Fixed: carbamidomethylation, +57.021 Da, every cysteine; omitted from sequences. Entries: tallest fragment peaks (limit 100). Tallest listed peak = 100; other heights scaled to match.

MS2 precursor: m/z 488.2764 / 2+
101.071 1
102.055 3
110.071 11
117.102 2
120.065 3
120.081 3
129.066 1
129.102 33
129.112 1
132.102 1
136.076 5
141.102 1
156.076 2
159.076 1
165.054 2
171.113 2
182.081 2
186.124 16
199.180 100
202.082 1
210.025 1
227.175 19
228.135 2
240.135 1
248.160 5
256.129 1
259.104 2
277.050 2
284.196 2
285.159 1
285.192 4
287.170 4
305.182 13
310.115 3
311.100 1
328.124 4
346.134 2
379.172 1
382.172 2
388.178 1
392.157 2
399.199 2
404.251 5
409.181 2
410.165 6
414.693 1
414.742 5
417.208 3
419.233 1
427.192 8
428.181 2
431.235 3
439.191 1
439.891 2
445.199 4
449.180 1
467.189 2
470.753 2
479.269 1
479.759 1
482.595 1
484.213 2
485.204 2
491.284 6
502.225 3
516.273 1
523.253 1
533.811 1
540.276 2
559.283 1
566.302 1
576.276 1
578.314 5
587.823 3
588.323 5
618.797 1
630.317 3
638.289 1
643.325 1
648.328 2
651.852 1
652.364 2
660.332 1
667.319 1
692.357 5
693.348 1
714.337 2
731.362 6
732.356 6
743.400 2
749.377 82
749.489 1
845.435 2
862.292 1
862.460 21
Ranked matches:
  IIGNSSVGKT (0.65)
  LIGNSSVGKT (0.35)
Explained peaks, assuming the first: 199.18 (a2) | 749.38 (y8) | 862.46 (y9) | 227.18 (b2) | 186.12 (internal GK) | 305.18 (y3) | 732.36 (y8-NH3) | 491.28 (y5) | 731.36 (y8-H2O) | 692.36 (y7) | 404.25 (y4) | 578.31 (y6) | 248.16 (y2) | 285.19 (internal VGK) | 287.17 (y3-H2O) | 102.06 (y1-H2O) | 120.07 (y1) | 845.44 (y9-NH3) | 171.11 (internal IG) | 259.10 (internal GNS) | 284.20 (b3) | 346.13 (internal GNSS) | 202.08 (internal NS) | 479.76 (prec-NH3++) | 479.27 (prec-H2O++)

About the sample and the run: Derived from Homo sapiens. Sample details: material: prefrontal cortex, sarkosyl-insoluble filament extract; clinical group: FTLD-TDP type C; extract: sarkosyl-insoluble, chymotrypsin digest; fraction: 2. Enzyme used for proteolysis: chymotrypsin. Fragmentation by HCD; spectra measured on Q Exactive Plus.